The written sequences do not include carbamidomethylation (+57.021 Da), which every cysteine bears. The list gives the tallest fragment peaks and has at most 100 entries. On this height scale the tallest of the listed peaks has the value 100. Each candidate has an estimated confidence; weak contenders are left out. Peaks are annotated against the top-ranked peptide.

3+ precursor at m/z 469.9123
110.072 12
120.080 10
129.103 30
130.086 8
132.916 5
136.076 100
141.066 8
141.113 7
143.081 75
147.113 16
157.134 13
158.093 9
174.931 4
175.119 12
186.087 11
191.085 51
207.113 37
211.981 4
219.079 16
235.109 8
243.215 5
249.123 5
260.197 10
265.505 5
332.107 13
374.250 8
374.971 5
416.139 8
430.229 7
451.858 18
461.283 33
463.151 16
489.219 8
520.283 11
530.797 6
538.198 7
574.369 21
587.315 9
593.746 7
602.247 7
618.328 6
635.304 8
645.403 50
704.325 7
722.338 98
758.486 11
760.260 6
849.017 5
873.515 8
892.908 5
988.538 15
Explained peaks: 175.119 -> y1+, 374.250 -> y3+, 461.283 -> y4+, 574.369 -> y5+, 645.403 -> y6+, 758.486 -> y7+, 873.515 -> y8+, 988.538 -> y9+, 587.315 -> y11++, 235.109 -> b2+, 158.093 -> y1-NH3+, 207.113 -> a2+, 416.139 -> NADD internal, 136.076 -> imm. Y
Candidate: YANADDIAISAKR
Chance of being right: 99%
Lower-ranked matches: none in contention
PTMs: none
Elemental formula: C60H98N18O21
Calculated monoisotopic mass: 1406.7154 Da
Bonds covered: 9 of 12
Organism: Bacillus atrophaeus
Precursor neutral mass: 1406.715 Da
Residues whose order the peaks leave open: Y1-A2, N3-A4, A11-K12

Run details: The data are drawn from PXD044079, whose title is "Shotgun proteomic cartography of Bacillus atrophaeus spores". In terms of species, the sample is from Bacillus atrophaeus ATCC 9372. Cleavage enzyme: trypsin. The mass spectrometer was Q Exactive HF.